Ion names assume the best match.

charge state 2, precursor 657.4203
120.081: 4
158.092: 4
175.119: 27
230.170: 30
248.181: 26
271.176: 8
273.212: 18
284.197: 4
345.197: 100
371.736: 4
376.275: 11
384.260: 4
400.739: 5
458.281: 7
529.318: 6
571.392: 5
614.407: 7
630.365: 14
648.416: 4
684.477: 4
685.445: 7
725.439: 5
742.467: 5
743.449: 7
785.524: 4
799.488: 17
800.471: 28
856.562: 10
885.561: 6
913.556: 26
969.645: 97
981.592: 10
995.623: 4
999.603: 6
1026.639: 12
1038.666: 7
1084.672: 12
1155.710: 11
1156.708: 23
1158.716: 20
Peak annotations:
y1-NH3: 158.092
y1: 175.119
intact tag: 230.170
y2-NH3: 271.176
int(IGL): 284.197
b1: 345.197
y3-NH3: 384.260
b2: 458.281
b3: 529.318
y5: 571.392
b4: 630.365
precursor-H2O++: 648.416
y6: 684.477
b5-H2O: 725.439
b5: 743.449
y7: 785.524
b6: 800.471
y8: 856.562
a7: 885.561
b7: 913.556
y9: 969.645
b8: 1026.639
Call: (tmt)-DLATIGLLLR, probability 0.99
PTMs: a TMT 6/10/11-plex tag on the N-terminus; Chemical formula: C57[13C]4H109N14[15N]O16; Theoretical neutral mass: 1312.8281 Da; Intensity explained: 67%; Bonds covered: 9 of 9; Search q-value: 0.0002; Protein: Titin (sls, Q9I7U4); Position in protein: 7463-7472; Organism: Drosophila melanogaster; Order taken from the database: none

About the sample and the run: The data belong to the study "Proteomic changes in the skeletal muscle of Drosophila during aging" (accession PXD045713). Sample species: Drosophila melanogaster. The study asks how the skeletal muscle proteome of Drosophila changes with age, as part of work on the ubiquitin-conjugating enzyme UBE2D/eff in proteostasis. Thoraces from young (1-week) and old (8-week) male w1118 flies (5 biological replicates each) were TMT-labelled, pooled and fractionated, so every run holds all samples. Digested with trypsin. Fragmentation was carried out by HCD, with Orbitrap Fusion as the instrument.